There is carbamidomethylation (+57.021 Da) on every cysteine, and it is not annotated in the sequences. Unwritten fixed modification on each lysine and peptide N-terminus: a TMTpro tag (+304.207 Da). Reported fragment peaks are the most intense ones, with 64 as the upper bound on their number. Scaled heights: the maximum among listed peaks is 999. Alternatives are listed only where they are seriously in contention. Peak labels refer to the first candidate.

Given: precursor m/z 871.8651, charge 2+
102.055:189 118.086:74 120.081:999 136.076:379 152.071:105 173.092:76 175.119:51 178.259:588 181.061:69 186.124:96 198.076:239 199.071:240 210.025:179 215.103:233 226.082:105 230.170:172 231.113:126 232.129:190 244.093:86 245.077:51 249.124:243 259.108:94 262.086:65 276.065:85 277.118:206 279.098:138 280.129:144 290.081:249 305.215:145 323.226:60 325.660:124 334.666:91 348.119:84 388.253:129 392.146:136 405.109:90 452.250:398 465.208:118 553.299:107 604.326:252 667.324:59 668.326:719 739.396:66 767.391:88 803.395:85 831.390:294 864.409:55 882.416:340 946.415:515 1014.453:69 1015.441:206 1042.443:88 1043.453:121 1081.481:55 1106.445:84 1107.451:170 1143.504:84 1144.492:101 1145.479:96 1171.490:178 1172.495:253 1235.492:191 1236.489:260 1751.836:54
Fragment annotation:
118.09,y1+
232.13,y2+
452.25,b1+
553.30,b2+
668.33,b3+
831.39,b4+
946.42,b5+
1106.45,b6+
1235.49,b7+
215.10,y2-NH3+
604.33,b3-CH4SO+
767.39,b4-CH4SO+
882.42,b5-CH4SO+
1042.44,b6-CH4SO+
1171.49,b7-CH4SO+
803.40,a4+
405.11,int(DCE)
102.06,E immonium
120.08,F immonium
136.08,Y immonium
305.22,tag ion
1172.50,b7-CH4SO+ isotope
1236.49,b7+ isotope
Proposed peptides: {"M[Oxidation]TDYDCEFENV": "high, 99%"}
Mods: oxidation on M1
Monoisotopic mass: 1741.7136 Da
Error: +1.2 ppm
Intensity explained: 54%
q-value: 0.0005
Taxon: Mus musculus
Order taken from the database: F8-E9

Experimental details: Biological source: Mus musculus. The proteins underwent trypsin digestion. Instrument: Orbitrap Fusion Lumos; fragmentation: HCD.